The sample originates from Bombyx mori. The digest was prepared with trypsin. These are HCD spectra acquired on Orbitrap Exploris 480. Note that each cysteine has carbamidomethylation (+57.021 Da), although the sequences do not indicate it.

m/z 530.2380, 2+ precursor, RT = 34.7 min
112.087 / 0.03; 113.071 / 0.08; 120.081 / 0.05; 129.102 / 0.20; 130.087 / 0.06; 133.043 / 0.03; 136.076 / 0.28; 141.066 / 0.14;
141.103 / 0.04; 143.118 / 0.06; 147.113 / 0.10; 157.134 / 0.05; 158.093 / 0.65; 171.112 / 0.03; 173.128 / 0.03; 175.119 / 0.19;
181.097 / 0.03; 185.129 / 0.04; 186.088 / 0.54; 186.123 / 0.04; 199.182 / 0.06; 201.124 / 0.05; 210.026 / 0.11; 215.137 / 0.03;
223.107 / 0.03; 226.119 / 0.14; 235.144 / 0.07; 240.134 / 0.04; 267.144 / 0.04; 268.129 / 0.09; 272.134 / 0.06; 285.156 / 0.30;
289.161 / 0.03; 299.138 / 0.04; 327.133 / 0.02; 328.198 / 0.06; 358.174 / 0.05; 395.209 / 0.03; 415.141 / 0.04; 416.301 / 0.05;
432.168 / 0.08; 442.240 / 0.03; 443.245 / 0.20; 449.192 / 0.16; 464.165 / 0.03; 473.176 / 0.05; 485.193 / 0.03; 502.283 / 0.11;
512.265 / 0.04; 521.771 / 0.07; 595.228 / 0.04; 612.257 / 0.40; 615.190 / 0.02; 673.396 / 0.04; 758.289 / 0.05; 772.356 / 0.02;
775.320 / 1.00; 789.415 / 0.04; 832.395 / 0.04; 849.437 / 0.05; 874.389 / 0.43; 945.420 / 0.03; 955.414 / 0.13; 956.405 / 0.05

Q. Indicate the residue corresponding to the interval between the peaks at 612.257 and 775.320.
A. Between the peaks lies a gap of 163.063, matching tyrosine (Y), for which the residue mass is 163.063.

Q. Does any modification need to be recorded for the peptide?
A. No, none to report.

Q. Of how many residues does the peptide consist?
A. 8 amino acid residues.

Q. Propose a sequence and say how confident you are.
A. NAVYYCNR (confidence 99%)

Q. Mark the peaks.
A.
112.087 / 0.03 [imm R-NH3]; 113.071 / 0.08 [unknown]; 120.081 / 0.05 [unknown]; 129.102 / 0.20 [unknown]; 130.087 / 0.06 [unknown]; 133.043 / 0.03 [imm C(cam)]; 136.076 / 0.28 [imm Y]; 141.066 / 0.14 [unknown];
141.103 / 0.04 [unknown]; 143.118 / 0.06 [internal AV-CO]; 147.113 / 0.10 [unknown]; 157.134 / 0.05 [unknown]; 158.093 / 0.65 [a_2]; 171.112 / 0.03 [internal AV]; 173.128 / 0.03 [unknown]; 175.119 / 0.19 [y_1];
181.097 / 0.03 [unknown]; 185.129 / 0.04 [unknown]; 186.088 / 0.54 [b_2]; 186.123 / 0.04 [unknown]; 199.182 / 0.06 [unknown]; 201.124 / 0.05 [unknown]; 210.026 / 0.11 [unknown]; 215.137 / 0.03 [unknown];
223.107 / 0.03 [unknown]; 226.119 / 0.14 [unknown]; 235.144 / 0.07 [unknown]; 240.134 / 0.04 [unknown]; 267.144 / 0.04 [b_3-H2O]; 268.129 / 0.09 [b_3-NH3]; 272.134 / 0.06 [y_2-NH3]; 285.156 / 0.30 [b_3];
289.161 / 0.03 [y_2]; 299.138 / 0.04 [internal YY-CO]; 327.133 / 0.02 [internal YY]; 328.198 / 0.06 [unknown]; 358.174 / 0.05 [unknown]; 395.209 / 0.03 [unknown]; 415.141 / 0.04 [unknown]; 416.301 / 0.05 [unknown];
432.168 / 0.08 [y_3-NH3]; 442.240 / 0.03 [unknown]; 443.245 / 0.20 [unknown]; 449.192 / 0.16 [y_3]; 464.165 / 0.03 [unknown]; 473.176 / 0.05 [unknown]; 485.193 / 0.03 [unknown]; 502.283 / 0.11 [unknown];
512.265 / 0.04 [unknown]; 521.771 / 0.07 [unknown]; 595.228 / 0.04 [y_4-NH3]; 612.257 / 0.40 [y_4]; 615.190 / 0.02 [unknown]; 673.396 / 0.04 [unknown]; 758.289 / 0.05 [y_5-NH3]; 772.356 / 0.02 [unknown];
775.320 / 1.00 [y_5]; 789.415 / 0.04 [unknown]; 832.395 / 0.04 [unknown]; 849.437 / 0.05 [unknown]; 874.389 / 0.43 [y_6]; 945.420 / 0.03 [y_7]; 955.414 / 0.13 [unknown]; 956.405 / 0.05 [unknown]

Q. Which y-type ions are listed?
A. y1, y2, y3, y4, y5, y6 and y7.